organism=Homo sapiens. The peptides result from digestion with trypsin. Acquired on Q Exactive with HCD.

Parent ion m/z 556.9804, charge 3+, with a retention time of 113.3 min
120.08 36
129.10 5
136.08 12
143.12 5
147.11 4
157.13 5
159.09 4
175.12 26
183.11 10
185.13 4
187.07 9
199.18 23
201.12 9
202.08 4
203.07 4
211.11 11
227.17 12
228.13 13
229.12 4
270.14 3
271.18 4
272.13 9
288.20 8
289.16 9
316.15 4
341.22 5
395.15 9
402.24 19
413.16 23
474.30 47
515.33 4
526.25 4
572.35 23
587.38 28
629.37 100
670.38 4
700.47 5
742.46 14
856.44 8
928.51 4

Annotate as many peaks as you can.
y1 +R at 175.12, y2 +N at 289.16, y3 +L at 402.24, y4 +L at 515.33, y5 +G at 572.35, y6 +G at 629.37, y7 +L at 742.46, b2 +LL at 227.17, b3 +N at 341.22, b6 +SEL at 670.38, b8 +AD at 856.44, y2-NH3 at 272.13, a2 at 199.18, internal LA-CO at 157.13, internal LA at 185.13, internal AD at 187.07, internal NS at 202.08, internal LN at 228.13

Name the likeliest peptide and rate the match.
LLNSELADALGGLLNR (confidence 0.99)

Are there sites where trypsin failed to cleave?
There are none.